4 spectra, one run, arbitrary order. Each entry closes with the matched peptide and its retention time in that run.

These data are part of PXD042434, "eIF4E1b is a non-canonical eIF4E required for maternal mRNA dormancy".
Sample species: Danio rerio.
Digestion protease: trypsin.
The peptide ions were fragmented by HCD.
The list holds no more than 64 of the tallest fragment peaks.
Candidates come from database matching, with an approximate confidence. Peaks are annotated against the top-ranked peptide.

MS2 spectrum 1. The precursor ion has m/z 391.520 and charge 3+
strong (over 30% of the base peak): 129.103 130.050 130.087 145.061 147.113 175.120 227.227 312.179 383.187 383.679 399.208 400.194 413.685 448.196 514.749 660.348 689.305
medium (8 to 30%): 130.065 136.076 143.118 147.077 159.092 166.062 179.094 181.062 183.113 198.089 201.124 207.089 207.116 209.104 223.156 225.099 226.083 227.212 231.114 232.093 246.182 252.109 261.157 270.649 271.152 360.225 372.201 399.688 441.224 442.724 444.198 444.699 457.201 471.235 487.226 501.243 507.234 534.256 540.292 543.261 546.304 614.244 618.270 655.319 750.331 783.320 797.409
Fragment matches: 129.103 y1-H2O; 147.113 y1; 130.087 y1-NH3; 145.061 b2; 399.208 y7²⁺; 660.348 y6; 514.749 y10²⁺; 546.304 y5; 360.225 y4; 471.235 y9²⁺; 442.724 y8²⁺; 543.261 y11²⁺; 534.256 y11-H2O²⁺; 797.409 y7; 232.093 b3; 246.182 y2; 159.092 imm. W
Suggested sequence: SGSGSHNWGGVK (0.99)
RT: 17.9 min

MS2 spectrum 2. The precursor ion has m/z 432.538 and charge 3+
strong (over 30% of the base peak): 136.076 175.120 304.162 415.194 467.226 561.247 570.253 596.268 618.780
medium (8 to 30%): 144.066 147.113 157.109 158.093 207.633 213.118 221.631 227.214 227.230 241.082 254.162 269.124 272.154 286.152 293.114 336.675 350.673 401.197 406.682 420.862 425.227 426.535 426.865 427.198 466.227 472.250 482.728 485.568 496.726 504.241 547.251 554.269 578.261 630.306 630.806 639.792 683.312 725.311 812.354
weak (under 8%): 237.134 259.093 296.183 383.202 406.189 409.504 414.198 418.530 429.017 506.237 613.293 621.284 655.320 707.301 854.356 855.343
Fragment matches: 175.120 y1; 415.194 b6²⁺; 467.226 y3; 561.247 b8²⁺; 136.076 imm. Y; 570.253 y8²⁺; 596.268 y4; 304.162 y2; 425.227 b3-NH3; 496.726 b7²⁺; 554.269 b4-NH3; 286.152 b4²⁺; 725.311 y5; 158.093 y1-NH3; 350.673 b5²⁺; 427.198 precursor-NH3³⁺ M+1; 221.631 b3²⁺; 426.865 precursor-NH3³⁺; 683.312 b5-NH3; 812.354 b6-NH3; 426.535 precursor-H2O³⁺; 578.261 y4-H2O; 157.109 b2²⁺; 241.082 int(EE-H2O); 406.682 b6-NH3²⁺; 213.118 b3-NH3²⁺; 293.114 int(EY); 296.183 b2-NH3; 854.356 y6; 406.189 b6-H2O²⁺; 707.301 y5-H2O; 259.093 int(EE)
Suggested sequence: RREEEEYER (0.99)
RT: 11.6 min

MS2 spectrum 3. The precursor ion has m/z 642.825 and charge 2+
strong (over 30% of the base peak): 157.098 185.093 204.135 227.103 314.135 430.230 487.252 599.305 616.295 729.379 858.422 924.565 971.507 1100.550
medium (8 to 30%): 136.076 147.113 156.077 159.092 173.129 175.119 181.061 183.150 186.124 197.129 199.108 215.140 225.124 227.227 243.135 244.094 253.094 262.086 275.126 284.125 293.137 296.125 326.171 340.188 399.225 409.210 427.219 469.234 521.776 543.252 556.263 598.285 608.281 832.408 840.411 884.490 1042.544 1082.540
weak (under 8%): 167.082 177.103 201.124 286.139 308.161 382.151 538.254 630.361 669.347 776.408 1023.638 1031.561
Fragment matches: 487.252 y5; 157.098 a2; 314.135 b3; 971.507 y9; 858.422 y8; 185.093 b2; 729.379 y7; 616.295 y6; 1100.550 y10; 227.103 int(PE); 204.135 y2; 430.230 y4; 599.305 y11²⁺; 199.108 int(PE-CO); 556.263 b5; 598.285 y6-H2O; 296.125 b3-H2O; 840.411 y8-H2O; 427.219 b4; 147.113 y1; 340.188 int(PEL); 1082.540 y10-H2O; 215.140 int(EL-CO); 243.135 int(EL); 284.125 int(EGP); 399.225 a4; 225.124 int(EL-H2O); 186.124 y2-H2O; 409.210 b4-H2O; 286.139 a3; 167.082 b2-H2O; 669.347 b6; 538.254 b5-H2O
Suggested sequence: SPELEIEGPEGK (0.90)
RT: 54.3 min

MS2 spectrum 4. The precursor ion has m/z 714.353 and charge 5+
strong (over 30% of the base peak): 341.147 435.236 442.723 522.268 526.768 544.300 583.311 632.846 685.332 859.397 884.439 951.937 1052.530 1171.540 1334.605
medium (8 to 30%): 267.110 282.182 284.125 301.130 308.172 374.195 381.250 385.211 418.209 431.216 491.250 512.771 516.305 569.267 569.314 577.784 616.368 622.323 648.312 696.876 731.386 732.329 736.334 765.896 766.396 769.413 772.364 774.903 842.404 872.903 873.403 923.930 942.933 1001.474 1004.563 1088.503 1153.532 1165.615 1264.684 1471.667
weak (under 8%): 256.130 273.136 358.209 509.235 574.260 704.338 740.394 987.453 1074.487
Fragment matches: 1171.540 y10; 526.768 b10²⁺; 583.311 b11²⁺; 544.300 b5; 884.439 b8; 951.937 y17²⁺; 522.268 y4; 685.332 y5; 442.723 b8²⁺; 859.397 y7; 632.846 b12²⁺; 435.236 y3; 1052.530 b10; 341.147 int(PQD); 1334.605 y11; 772.364 y6; 1165.615 b11; 491.250 b9²⁺; 282.182 int(PAI); 1471.667 y12; 696.876 b13²⁺; 942.933 y17-H2O²⁺; 1153.532 y10-H2O; 1264.684 b12; 1088.503 y20²⁺; 516.305 a5; 736.334 y12²⁺; 385.211 b7²⁺; 769.413 b7; 873.403 y15²⁺ M+1; 301.130 int(HY); 418.209 y3-NH3; 308.172 int(HGL); 374.195 b3; 1001.474 y18²⁺; 284.125 int(DPA); 622.323 int(PQDPAI); 872.903 y15²⁺; 774.903 b15-H2O²⁺; 381.250 int(PAIV); 431.216 b4; 731.386 b14-H2O²⁺; 987.453 y8; 509.235 int(PQDPA); 1074.487 y9; 273.136 int(HY-CO); 740.394 b14²⁺
Suggested sequence: VHHGLPQDPAIVQSSVGTSSVHYPSQSSYSPYR (0.99)
RT: 62.4 min